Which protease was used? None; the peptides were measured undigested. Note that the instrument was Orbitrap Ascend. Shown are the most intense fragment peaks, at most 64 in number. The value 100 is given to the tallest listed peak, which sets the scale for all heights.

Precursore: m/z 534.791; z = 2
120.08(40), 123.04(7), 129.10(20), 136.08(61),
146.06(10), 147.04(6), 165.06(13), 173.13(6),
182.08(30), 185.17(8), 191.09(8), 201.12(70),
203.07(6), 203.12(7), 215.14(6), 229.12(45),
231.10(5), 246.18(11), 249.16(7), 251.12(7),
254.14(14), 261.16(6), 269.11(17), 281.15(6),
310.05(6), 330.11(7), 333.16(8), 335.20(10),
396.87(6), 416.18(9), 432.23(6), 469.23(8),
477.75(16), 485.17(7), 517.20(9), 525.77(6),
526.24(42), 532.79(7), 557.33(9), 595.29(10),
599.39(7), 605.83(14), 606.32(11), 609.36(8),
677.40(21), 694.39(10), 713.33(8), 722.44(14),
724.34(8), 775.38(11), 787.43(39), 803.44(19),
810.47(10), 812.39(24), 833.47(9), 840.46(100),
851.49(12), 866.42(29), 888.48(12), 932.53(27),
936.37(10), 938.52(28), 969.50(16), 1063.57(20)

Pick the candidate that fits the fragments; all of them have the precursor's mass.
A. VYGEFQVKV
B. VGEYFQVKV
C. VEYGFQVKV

C.

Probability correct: 99%
Fragment annotation: 120.08 (imm(F)) | 136.08 (imm(Y)) | 201.12 (a2+) | 229.12 (b2+) | 246.18 (y2+) | 333.16 (int GFQ) | 432.23 (int GFQV) | 677.40 (y6+) | 724.34 (b6+) | 840.46 (y7+) | 969.50 (y8+)
Likely also present: MSELKVLSY (2+, m/z 535.28): 182.08 (y1+) | 269.11 (y2+) | 609.36 (y5+) | 722.44 (y6+) | 851.49 (y7+) | 938.52 (y8+)